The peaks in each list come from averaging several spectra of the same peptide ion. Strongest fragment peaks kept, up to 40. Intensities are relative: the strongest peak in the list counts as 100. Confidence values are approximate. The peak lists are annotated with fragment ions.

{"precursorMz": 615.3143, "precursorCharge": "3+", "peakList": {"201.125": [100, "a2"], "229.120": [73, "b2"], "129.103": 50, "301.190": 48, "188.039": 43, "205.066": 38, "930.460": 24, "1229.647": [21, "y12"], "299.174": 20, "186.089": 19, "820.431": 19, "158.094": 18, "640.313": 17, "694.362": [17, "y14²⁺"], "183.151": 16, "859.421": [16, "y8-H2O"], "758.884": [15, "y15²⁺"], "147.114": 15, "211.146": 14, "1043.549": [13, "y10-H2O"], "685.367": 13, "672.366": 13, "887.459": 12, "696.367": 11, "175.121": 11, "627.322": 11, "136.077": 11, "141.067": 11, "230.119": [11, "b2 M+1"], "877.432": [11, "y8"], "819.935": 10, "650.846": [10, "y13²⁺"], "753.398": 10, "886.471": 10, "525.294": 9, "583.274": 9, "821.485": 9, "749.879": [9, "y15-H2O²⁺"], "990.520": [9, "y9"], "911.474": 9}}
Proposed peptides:
1) DLVESAPAALKEGVSKDD - 0.90
Modifications: none
Source protein: Large ribosomal subunit protein bL12 (rplL, P0A7K2)
Protein positions: 86-103
Order not fixed by the main ion series: D1-L2, P7-A9, K11-D18

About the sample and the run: Sample source (organism): Escherichia coli. Fragmentation type: HCD.